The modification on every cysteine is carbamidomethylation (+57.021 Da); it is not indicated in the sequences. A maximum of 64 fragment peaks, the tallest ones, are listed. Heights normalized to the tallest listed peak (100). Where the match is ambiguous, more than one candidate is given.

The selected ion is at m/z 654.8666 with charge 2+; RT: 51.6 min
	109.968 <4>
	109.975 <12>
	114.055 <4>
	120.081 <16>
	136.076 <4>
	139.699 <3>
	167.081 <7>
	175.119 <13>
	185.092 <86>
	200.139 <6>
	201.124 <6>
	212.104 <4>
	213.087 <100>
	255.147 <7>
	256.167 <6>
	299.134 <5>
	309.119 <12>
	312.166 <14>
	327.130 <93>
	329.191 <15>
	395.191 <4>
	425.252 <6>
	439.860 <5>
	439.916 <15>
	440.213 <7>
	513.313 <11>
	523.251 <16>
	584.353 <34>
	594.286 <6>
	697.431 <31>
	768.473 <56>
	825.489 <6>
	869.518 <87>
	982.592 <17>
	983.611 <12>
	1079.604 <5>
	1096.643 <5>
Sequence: (+26)-DANLTALAAIGPR [85%]
Mods: an acetaldehyde adduct on the N-terminus
Explained intensity: 85%
Cleavages seen: 9 of 12
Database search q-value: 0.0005
Precursor neutral mass: 1307.719 Da
Stretches of unproven order: D1-A2, A9-I10, G11-P12
Fragment ions: a1 = 114.055, y1 = 175.119, a2 = 185.092, b2 = 213.087, y2-NH3 = 255.147, internal ALA = 256.167, a3 = 299.134, b3-H2O = 309.119, y3-NH3 = 312.166, b3 = 327.130, y3 = 329.191, y4-NH3 = 425.252, b4 = 440.213, y5 = 513.313, b5-H2O = 523.251, y6 = 584.353, b6-H2O = 594.286, y7 = 697.431, y8 = 768.473, y9 = 869.518, y10 = 982.592, y11 = 1096.643

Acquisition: Origin (species): Homo sapiens. Experimental condition: strain: Flp-In T-REx HEK293; material: cell lysate; genotype: stable expression of EGFP-CALCOCO1; treatment: bait: EGFP-CALCOCO1; extract: GFP immunoprecipitate. Proteolysis was carried out with trypsin. Fragmentation was carried out by HCD, with Q Exactive as the instrument.